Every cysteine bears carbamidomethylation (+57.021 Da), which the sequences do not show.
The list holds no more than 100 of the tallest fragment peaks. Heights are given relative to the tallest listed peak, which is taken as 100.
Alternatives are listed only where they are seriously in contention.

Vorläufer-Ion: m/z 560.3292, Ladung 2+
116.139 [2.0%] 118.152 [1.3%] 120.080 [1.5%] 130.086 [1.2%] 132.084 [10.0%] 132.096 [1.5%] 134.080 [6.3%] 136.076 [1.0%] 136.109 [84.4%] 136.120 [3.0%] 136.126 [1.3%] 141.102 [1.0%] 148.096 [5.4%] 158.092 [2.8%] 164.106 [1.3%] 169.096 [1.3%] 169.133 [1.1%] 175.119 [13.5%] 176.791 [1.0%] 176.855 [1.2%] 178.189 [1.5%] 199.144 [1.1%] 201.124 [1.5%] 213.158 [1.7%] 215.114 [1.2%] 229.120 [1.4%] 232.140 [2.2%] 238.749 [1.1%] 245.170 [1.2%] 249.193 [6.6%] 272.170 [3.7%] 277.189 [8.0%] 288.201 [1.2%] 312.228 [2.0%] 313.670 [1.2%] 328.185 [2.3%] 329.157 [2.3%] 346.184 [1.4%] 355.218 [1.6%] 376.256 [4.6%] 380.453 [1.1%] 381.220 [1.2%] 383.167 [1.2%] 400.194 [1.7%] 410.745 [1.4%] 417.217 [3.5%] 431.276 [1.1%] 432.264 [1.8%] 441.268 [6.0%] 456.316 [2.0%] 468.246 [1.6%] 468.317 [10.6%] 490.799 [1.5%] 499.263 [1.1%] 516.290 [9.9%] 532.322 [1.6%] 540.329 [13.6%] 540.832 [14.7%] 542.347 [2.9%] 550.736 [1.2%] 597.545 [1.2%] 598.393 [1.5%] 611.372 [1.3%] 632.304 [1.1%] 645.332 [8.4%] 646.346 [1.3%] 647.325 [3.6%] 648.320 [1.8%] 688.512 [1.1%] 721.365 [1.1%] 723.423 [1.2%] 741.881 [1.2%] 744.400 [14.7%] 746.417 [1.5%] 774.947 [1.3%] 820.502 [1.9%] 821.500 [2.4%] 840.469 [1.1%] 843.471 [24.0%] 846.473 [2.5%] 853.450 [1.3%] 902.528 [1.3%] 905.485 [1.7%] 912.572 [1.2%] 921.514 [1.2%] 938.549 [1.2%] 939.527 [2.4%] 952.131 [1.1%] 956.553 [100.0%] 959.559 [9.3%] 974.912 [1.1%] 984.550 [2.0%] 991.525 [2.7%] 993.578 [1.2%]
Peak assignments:
m/z 175.119: y1 +R
m/z 232.140: y2 +G
m/z 346.184: y3 +N
m/z 417.217: y4 +A
m/z 516.290: y5 +V
m/z 645.332: y6 +E
m/z 744.400: y7 +V
m/z 843.471: y8 +V
m/z 956.553: y9 +L
m/z 164.106: b1 +(+32.06)-M
m/z 277.189: b2 +L
m/z 376.256: b3 +V
m/z 158.092: y1-NH3
m/z 215.114: y2-NH3
m/z 329.157: y3-NH3
m/z 400.194: y4-NH3
m/z 499.263: y5-NH3
m/z 938.549: y9-H2O
m/z 939.527: y9-NH3
m/z 136.109: a1
m/z 249.193: a2
m/z 199.144: internal VV
m/z 201.124: internal VE-CO
m/z 213.158: internal LV
m/z 229.120: internal VE
m/z 312.228: internal LVV
m/z 328.185: internal VVE
m/z 441.268: internal LVVE
Peptide call: (+32.06)-MLVVEVANGR - 90%
Modifications: a deuterated dimethyl label on the N-terminus; Explained intensity: 66%; Bonds covered: 9 of 9; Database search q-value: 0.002; From protein: tRNA-splicing endonuclease subunit Sen34 (Tsen34, Q8BMZ5); Residues: 1-10; Precursor neutral mass: 1118.644 Da

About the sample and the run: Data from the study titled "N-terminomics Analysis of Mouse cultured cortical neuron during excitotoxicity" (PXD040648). The sample derives from Mus musculus. The sample: strain: C57BL/6; material: primary cortical neurons (embryonic, 7 days in vitro); medium: neurobasal medium with B27; extract: N-terminal peptide enrichment (TAILS); fraction: fraction 1. The enzyme used for digestion was trypsin. Note that the data were acquired on LTQ Orbitrap with HCD fragmentation.